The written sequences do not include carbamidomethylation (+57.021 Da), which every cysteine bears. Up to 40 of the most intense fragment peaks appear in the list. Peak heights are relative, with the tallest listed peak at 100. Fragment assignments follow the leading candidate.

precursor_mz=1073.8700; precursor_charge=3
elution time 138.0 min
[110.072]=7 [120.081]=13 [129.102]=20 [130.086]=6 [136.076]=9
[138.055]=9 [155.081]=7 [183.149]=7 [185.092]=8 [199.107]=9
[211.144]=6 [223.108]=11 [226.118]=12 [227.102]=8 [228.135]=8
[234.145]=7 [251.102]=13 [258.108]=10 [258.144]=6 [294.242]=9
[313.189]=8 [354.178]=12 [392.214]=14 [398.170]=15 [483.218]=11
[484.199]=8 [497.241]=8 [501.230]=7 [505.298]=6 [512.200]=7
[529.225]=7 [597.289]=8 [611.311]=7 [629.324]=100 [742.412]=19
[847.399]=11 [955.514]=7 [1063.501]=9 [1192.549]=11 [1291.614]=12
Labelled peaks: 629.32: y6 | 742.41: y7 | 955.51: y9 | 251.10: b2 | 398.17: b3 | 497.24: b4 | 129.10: y1-H2O | 130.09: y1-NH3 | 258.14: y2-H2O | 611.31: y6-H2O | 223.11: a2 | 155.08: internal PG | 183.15: internal IP-CO | 211.14: internal IP | 226.12: internal PGA | 228.14: internal LN | 258.11: internal QE | 313.19: internal VVN | 354.18: internal PGAQ | 483.22: internal PGAQE | 110.07: imm(H) | 120.08: imm(F) | 136.08: imm(Y)
Call: SYFVVVNHSQSQDTVTTGEALNVIPGAQEK selected as M+1 (confidence 55%)
Precursor neutral mass: 3218.588 Da (M+1 peak)

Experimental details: This sample is of Homo sapiens origin. Sample details: material: peripheral blood mononuclear cells; treatment: inflammatory stimulation; extract: nuclear proteins; method: Q Exactive LC-MS/MS. Proteolysis: trypsin. Fragment ions were generated by HCD.